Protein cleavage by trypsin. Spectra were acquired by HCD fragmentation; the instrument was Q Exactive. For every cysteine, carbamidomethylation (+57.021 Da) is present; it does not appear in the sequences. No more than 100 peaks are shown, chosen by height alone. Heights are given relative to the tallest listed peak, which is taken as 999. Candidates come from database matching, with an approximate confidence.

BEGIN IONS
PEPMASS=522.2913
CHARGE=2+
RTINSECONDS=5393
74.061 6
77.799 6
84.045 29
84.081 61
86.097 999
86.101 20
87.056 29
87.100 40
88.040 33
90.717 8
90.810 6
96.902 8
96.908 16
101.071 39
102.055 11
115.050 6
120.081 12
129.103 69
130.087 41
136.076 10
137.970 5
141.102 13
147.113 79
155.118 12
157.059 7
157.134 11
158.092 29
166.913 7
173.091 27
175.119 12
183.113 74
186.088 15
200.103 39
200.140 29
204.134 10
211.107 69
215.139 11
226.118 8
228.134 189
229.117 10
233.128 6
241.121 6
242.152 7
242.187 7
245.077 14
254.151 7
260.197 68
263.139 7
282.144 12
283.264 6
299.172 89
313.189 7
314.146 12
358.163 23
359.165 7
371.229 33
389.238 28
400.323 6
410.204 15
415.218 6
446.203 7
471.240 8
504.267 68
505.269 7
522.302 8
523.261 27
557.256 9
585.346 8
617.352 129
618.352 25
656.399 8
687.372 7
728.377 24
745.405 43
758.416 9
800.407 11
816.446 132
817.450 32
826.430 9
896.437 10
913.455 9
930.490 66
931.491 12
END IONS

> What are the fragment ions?
147.11 -> y1 +K, 260.20 -> y2 +L, 389.24 -> y3 +E, 504.27 -> y4 +D, 617.35 -> y5 +L, 745.41 -> y6 +Q, 816.45 -> y7 +A, 930.49 -> y8 +N, 228.13 -> b2 +IN, 299.17 -> b3 +A, 129.10 -> y1-H2O, 130.09 -> y1-NH3, 242.19 -> y2-H2O, 371.23 -> y3-H2O, 728.38 -> y6-NH3, 913.46 -> y8-NH3, 211.11 -> b2-NH3, 282.14 -> b3-NH3, 410.20 -> b4-NH3, 200.14 -> a2, 158.09 -> int. NA-CO, 186.09 -> int. NA, 200.10 -> int. AQ, 229.12 -> int. LD, 242.15 -> int. QL, 245.08 -> int. DE, 313.19 -> int. AQL, 314.15 -> int. NAQ, 358.16 -> int. LDE, 84.05 -> imm. E-H2O, 84.08 -> imm. K-NH3, 86.10 -> imm. L/I, 87.06 -> imm. N, 88.04 -> imm. D, 101.07 -> imm. Q, 102.06 -> imm. E, 87.10 -> imm. L/I isotope, 359.17 -> int. LDE isotope, 505.27 -> y4 isotope, 618.35 -> y5 isotope, 817.45 -> y7 isotope, 931.49 -> y8 isotope

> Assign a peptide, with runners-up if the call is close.
INAQLDELK
Reliability: very strong

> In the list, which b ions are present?
b2 and b3.